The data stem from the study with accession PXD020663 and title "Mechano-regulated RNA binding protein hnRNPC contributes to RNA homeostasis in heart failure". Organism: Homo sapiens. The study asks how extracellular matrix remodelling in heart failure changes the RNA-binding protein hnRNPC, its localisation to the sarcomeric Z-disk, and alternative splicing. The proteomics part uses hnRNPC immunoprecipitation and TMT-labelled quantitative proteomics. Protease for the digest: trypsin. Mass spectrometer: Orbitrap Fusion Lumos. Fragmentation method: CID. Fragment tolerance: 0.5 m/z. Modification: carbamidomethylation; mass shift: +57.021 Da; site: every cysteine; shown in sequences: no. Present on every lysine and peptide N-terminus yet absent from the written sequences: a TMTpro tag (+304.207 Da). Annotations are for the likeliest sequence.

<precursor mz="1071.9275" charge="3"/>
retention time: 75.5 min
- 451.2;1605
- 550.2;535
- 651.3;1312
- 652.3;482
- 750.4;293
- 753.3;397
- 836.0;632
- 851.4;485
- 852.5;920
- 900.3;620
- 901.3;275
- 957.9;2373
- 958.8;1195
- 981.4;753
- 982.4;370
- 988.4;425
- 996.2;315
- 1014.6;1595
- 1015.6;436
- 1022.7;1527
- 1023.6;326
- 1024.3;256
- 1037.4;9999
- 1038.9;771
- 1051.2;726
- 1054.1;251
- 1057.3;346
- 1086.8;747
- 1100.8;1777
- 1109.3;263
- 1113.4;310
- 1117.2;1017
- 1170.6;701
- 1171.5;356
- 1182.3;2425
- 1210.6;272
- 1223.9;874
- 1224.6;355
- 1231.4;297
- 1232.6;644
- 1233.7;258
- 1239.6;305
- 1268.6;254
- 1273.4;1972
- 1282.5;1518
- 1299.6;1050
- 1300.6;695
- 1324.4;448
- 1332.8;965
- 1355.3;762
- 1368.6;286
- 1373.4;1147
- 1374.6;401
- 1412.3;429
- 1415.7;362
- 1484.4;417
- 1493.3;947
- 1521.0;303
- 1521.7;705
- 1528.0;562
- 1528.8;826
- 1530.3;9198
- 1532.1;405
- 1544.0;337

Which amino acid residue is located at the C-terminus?
Lysine [K].

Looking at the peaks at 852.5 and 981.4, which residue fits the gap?
Observed 128.9, residue mass 129.0, matched to glutamate (E).

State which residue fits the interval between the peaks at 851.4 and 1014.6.
Delta = 163.2; match: tyrosine (Y) (residue mass 163.1).

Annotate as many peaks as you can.
- y1 +K, 451.2
- y3 +TV, 651.3
- y4 +V, 750.4
- y5 +T, 851.4
- y6 +Y, 1014.6
- y8 +GV, 1170.6
- y9 +E, 1299.6
- y12^2+ +KED, 988.4
- y15^2+ +GAE, 1117.2
- y19^2+, 1355.3
- b4, 753.3
- b5 +V, 852.5
- b6 +E, 981.4
- b10^2+, 836.0
- b12^2+ +ED, 957.9
- b13^2+ +E, 1022.7
- b14^2+ +G, 1051.2
- b15^2+ +V, 1100.8
- b16^2+ +Y, 1182.3
- b17^2+ +T, 1232.6
- b19^2+ +VT, 1332.8
- b17-H2O^2+ or b17-NH3^2+, 1223.9
- b18^2+ or y9-NH3, 1282.5
- b20-H2O^2+ or b20-NH3^2+, 1373.4
- b6 13C, 982.4
- y6 13C, 1015.6
- y8 13C, 1171.5
- y9 13C, 1300.6

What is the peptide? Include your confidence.
1) SIFTVEGAEKEDEGVYTVTVK: confident, 99%